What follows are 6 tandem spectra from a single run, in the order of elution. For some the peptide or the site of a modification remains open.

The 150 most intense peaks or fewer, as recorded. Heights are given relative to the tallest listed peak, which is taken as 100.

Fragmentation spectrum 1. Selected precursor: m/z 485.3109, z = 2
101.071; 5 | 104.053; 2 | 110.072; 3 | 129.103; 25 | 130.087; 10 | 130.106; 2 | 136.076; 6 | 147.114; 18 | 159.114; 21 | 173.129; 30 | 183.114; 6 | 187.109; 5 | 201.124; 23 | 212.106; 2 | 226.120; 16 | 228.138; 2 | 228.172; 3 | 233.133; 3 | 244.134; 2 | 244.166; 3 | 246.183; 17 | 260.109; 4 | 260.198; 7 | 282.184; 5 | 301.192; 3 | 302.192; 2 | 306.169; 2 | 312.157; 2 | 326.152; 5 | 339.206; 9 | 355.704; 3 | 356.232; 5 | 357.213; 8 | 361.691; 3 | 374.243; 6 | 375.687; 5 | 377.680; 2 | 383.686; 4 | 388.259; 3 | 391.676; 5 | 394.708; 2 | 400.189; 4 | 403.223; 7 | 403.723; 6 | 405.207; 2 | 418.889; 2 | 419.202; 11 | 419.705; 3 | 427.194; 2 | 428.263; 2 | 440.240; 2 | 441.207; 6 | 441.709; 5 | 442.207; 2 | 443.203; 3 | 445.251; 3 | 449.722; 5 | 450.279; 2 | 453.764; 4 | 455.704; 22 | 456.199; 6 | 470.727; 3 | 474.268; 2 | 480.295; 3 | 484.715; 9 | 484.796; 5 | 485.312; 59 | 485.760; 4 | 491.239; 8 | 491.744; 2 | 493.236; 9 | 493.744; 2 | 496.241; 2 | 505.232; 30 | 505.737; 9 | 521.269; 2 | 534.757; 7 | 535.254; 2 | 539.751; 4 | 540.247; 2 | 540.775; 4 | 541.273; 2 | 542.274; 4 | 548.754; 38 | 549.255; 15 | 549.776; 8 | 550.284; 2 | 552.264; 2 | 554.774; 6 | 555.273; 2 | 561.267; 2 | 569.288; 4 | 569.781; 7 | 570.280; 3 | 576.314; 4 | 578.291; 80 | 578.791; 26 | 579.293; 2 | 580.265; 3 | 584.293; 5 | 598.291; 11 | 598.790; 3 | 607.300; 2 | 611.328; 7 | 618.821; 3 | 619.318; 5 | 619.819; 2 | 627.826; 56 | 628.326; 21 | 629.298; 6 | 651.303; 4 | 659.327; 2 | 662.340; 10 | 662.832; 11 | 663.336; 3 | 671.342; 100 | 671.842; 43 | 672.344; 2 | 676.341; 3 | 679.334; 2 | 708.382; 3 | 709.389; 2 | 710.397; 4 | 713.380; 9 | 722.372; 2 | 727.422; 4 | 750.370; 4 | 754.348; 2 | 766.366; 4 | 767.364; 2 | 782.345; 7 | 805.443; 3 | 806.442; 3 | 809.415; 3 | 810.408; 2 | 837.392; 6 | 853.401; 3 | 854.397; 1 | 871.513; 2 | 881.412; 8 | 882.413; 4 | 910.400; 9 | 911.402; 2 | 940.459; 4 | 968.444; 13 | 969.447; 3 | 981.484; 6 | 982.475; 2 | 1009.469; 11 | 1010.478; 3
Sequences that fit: unknown

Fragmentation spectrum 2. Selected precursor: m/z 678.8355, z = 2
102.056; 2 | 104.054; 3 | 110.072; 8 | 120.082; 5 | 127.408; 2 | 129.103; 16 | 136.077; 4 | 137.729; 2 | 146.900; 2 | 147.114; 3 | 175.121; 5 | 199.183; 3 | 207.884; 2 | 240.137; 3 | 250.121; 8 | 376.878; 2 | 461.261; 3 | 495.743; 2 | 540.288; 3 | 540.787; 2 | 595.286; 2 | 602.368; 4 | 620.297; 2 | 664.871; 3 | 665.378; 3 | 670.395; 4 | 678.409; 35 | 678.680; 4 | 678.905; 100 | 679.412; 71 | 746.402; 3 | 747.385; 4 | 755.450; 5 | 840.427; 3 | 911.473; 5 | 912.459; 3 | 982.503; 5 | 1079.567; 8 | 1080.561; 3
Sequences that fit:
  NYPAATGVYSWK, probability 0.90
Mods: none | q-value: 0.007
Fragment ions:
| m/z | ion |
|---|---|
| 129.103 | y1-H2O |
| 136.077 | imm Y |
| 147.114 | y1 |
| 240.137 | int(PAA) |
| 250.121 | a2 |
| 540.288 | y10(2+) |
| 540.787 | y10(2+) 13C |
| 840.427 | y7 |
| 911.473 | y8 |
| 982.503 | y9 |
| 1079.567 | y10 |
| 1080.561 | y10 13C |

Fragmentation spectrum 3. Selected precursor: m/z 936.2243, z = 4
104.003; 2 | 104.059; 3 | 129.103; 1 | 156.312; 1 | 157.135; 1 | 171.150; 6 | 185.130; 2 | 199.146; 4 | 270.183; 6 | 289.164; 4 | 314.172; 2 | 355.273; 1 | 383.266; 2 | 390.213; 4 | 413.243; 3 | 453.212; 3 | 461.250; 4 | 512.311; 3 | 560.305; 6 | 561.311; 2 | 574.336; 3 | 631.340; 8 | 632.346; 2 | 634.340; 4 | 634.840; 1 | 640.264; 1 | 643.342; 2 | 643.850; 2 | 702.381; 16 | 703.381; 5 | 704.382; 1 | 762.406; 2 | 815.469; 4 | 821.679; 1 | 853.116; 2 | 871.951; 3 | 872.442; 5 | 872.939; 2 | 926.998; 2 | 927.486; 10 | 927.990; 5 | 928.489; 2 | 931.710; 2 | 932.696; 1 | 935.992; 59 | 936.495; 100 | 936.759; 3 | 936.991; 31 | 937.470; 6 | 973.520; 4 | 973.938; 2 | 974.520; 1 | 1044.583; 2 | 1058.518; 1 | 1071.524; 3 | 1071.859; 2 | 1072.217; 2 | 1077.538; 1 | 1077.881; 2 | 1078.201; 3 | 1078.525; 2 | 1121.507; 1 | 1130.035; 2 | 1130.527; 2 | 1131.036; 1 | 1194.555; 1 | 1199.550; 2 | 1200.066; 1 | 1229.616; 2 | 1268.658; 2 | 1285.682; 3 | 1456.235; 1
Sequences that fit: no peptide assigned

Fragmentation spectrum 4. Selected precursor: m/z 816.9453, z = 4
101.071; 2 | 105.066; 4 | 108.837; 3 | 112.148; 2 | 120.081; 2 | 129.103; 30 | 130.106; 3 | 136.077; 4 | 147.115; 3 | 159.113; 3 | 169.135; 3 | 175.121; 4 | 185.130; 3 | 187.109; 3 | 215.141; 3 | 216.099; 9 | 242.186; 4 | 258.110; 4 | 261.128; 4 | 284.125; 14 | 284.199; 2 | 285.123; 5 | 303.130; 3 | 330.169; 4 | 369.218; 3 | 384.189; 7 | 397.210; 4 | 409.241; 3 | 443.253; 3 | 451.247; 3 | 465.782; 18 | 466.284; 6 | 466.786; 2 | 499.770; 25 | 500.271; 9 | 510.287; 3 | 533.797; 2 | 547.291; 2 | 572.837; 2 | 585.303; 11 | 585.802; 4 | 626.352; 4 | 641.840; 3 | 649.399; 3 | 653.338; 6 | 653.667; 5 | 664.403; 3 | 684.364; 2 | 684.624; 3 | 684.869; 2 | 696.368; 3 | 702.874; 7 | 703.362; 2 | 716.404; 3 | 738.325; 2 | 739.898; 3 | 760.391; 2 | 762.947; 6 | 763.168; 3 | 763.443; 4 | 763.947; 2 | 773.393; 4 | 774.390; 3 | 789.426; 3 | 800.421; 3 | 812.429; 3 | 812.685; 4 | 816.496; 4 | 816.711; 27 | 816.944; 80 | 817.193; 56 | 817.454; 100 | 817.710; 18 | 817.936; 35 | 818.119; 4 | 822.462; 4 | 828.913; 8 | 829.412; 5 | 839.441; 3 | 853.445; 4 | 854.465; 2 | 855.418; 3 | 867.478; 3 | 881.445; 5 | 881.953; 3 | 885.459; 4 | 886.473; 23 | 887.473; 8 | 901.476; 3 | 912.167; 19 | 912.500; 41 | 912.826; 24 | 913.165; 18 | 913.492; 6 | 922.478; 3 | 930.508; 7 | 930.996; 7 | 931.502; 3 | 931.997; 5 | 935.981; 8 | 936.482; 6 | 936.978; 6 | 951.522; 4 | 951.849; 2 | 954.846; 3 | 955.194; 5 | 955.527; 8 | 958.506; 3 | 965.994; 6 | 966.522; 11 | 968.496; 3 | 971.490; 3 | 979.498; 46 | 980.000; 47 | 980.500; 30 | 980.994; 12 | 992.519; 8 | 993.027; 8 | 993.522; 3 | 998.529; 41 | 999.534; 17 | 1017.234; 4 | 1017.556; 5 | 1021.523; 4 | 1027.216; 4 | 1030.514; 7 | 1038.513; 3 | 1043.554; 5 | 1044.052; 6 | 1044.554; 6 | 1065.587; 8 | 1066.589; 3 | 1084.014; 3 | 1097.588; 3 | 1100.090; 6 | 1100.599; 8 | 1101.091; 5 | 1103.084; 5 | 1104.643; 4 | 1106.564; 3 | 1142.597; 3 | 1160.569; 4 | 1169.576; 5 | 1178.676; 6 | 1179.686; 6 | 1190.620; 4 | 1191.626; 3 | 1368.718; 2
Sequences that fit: unknown
Some peaks fit a peptide that may have been co-isolated: SQSVKPPELVIKPVQNDMEVDIPEFLRR [z=4] - y1 175.121, b2 216.099, b3 303.130, b8 853.445, b9 966.522, b10 1065.587, b11 1178.676

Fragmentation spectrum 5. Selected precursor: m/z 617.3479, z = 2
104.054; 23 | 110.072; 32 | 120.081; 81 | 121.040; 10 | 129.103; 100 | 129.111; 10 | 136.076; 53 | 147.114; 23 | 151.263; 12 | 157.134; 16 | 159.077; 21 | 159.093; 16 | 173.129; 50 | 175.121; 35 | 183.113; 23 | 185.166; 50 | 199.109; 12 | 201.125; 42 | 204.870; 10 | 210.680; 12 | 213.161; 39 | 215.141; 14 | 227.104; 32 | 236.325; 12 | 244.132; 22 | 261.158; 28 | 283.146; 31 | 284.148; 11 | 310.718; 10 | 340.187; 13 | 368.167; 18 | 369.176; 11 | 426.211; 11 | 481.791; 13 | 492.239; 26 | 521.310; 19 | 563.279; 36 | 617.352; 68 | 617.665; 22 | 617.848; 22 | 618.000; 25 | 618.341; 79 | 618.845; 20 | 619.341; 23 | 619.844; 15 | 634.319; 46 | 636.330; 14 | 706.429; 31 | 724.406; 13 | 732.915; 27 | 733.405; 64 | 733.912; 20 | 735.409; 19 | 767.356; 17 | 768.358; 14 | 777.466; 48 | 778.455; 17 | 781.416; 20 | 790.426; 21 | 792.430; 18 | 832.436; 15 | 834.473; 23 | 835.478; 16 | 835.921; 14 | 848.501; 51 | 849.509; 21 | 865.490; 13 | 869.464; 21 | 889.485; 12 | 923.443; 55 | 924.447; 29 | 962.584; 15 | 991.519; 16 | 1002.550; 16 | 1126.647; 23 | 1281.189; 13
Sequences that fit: no confident match

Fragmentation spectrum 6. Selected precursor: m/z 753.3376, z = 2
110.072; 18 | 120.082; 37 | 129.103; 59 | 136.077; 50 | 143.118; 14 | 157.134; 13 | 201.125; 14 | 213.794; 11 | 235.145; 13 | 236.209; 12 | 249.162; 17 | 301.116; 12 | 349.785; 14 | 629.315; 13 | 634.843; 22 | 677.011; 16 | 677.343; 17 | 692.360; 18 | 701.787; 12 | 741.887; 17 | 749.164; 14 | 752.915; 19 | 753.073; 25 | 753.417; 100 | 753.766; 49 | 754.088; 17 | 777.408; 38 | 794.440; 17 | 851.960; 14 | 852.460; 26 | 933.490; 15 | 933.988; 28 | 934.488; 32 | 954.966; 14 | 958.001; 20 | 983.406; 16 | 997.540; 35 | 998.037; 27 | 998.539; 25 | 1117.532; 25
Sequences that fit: unknown

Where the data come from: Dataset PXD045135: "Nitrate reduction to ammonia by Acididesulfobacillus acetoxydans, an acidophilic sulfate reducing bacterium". Derived from Acididesulfobacillus acetoxydans. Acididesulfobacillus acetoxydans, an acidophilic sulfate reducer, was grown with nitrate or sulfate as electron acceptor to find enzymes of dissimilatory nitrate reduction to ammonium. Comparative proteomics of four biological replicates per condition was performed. Proteins were cut into peptides with trypsin. Precursors were fragmented using HCD; instrument: Orbitrap Exploris 480.